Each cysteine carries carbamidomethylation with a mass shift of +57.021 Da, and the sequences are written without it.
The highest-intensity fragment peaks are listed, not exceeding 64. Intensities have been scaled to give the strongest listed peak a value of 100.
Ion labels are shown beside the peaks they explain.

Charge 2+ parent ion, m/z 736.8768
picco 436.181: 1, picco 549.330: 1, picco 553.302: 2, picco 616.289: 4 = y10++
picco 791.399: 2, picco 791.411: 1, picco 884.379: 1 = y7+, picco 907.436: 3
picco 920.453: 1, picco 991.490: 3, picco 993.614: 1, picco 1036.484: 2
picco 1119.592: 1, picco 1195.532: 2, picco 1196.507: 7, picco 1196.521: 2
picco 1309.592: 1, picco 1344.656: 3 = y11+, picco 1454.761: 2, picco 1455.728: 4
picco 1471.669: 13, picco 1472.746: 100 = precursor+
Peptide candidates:
1. KLPHLDSYNETR 90%
Formula: C64H101N19O21; Monoisotopic mass: 1471.7419 Da; Matched intensity: 68%; Stretches of unproven order: P3-L5, D6-R12

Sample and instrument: Biological source: Chryseobacterium nematophagum. enzyme=trypsin. Acquisition instrument: timsTOF HT.